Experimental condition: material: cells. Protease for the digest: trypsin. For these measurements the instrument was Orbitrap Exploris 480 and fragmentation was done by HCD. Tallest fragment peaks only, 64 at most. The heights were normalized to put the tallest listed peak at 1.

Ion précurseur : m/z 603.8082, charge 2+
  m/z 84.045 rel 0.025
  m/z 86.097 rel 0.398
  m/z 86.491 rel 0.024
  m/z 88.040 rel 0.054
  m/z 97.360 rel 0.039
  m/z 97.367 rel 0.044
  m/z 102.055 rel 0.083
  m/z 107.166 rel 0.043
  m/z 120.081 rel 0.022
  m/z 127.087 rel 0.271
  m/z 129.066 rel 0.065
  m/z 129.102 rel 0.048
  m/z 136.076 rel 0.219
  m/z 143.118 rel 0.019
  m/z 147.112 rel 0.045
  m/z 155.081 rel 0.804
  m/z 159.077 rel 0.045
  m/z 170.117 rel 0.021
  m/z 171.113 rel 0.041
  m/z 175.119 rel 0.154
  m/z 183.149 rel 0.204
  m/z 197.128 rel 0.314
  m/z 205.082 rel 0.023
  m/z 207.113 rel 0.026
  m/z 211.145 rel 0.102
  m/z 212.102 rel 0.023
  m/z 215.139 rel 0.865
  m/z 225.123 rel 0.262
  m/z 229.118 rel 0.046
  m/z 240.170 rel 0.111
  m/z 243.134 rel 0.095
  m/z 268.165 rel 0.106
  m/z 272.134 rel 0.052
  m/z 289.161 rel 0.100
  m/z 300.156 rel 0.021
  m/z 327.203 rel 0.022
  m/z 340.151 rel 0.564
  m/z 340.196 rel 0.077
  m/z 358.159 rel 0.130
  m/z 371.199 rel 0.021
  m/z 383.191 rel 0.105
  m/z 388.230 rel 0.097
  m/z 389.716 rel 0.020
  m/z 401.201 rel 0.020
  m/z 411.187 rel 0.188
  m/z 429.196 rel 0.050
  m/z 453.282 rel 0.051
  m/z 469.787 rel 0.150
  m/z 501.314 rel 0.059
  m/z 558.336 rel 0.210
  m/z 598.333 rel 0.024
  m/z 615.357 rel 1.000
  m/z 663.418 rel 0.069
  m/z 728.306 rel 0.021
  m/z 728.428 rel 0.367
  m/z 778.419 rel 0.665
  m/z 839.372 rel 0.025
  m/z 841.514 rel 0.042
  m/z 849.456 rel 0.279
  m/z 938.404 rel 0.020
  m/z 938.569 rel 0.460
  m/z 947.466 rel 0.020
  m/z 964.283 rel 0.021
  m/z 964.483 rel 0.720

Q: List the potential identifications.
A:
1. EIDAYGGLVNR (99%)

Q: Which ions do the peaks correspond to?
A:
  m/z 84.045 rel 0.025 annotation imm. E-H2O
  m/z 86.097 rel 0.398 annotation imm. L/I
  m/z 86.491 rel 0.024 annotation unassigned
  m/z 88.040 rel 0.054 annotation imm. D
  m/z 97.360 rel 0.039 annotation unassigned
  m/z 97.367 rel 0.044 annotation unassigned
  m/z 102.055 rel 0.083 annotation a(1)+
  m/z 107.166 rel 0.043 annotation unassigned
  m/z 120.081 rel 0.022 annotation unassigned
  m/z 127.087 rel 0.271 annotation unassigned
  m/z 129.066 rel 0.065 annotation unassigned
  m/z 129.102 rel 0.048 annotation unassigned
  m/z 136.076 rel 0.219 annotation imm. Y
  m/z 143.118 rel 0.019 annotation internal GL-CO
  m/z 147.112 rel 0.045 annotation unassigned
  m/z 155.081 rel 0.804 annotation unassigned
  m/z 159.077 rel 0.045 annotation unassigned
  m/z 170.117 rel 0.021 annotation unassigned
  m/z 171.113 rel 0.041 annotation internal GL
  m/z 175.119 rel 0.154 annotation y(1)+
  m/z 183.149 rel 0.204 annotation unassigned
  m/z 197.128 rel 0.314 annotation unassigned
  m/z 205.082 rel 0.023 annotation unassigned
  m/z 207.113 rel 0.026 annotation unassigned
  m/z 211.145 rel 0.102 annotation unassigned
  m/z 212.102 rel 0.023 annotation unassigned
  m/z 215.139 rel 0.865 annotation a(2)+
  m/z 225.123 rel 0.262 annotation b(2)-H2O+
  m/z 229.118 rel 0.046 annotation internal ID
  m/z 240.170 rel 0.111 annotation unassigned
  m/z 243.134 rel 0.095 annotation b(2)+
  m/z 268.165 rel 0.106 annotation unassigned
  m/z 272.134 rel 0.052 annotation y(2)-NH3+
  m/z 289.161 rel 0.100 annotation y(2)+
  m/z 300.156 rel 0.021 annotation internal IDA
  m/z 327.203 rel 0.022 annotation internal LVN
  m/z 340.151 rel 0.564 annotation b(3)-H2O+
  m/z 340.196 rel 0.077 annotation unassigned
  m/z 358.159 rel 0.130 annotation b(3)+
  m/z 371.199 rel 0.021 annotation y(3)-NH3+
  m/z 383.191 rel 0.105 annotation unassigned
  m/z 388.230 rel 0.097 annotation y(3)+
  m/z 389.716 rel 0.020 annotation y(7)++
  m/z 401.201 rel 0.020 annotation a(4)+
  m/z 411.187 rel 0.188 annotation b(4)-H2O+
  m/z 429.196 rel 0.050 annotation b(4)+
  m/z 453.282 rel 0.051 annotation unassigned
  m/z 469.787 rel 0.150 annotation unassigned
  m/z 501.314 rel 0.059 annotation y(4)+
  m/z 558.336 rel 0.210 annotation y(5)+
  m/z 598.333 rel 0.024 annotation y(6)-NH3+
  m/z 615.357 rel 1.000 annotation y(6)+
  m/z 663.418 rel 0.069 annotation unassigned
  m/z 728.306 rel 0.021 annotation unassigned
  m/z 728.428 rel 0.367 annotation unassigned
  m/z 778.419 rel 0.665 annotation y(7)+
  m/z 839.372 rel 0.025 annotation unassigned
  m/z 841.514 rel 0.042 annotation unassigned
  m/z 849.456 rel 0.279 annotation y(8)+
  m/z 938.404 rel 0.020 annotation unassigned
  m/z 938.569 rel 0.460 annotation unassigned
  m/z 947.466 rel 0.020 annotation y(9)-NH3+
  m/z 964.283 rel 0.021 annotation unassigned
  m/z 964.483 rel 0.720 annotation y(9)+
Apparently also in the isolation window: GPIPLPNKIEK [z=2] - y(1)+ at 147.112, b(2)+ at 155.081, b(3)+ at 268.165, y(6)+ at 728.428, y(7)+ at 841.514, y(8)+ at 938.569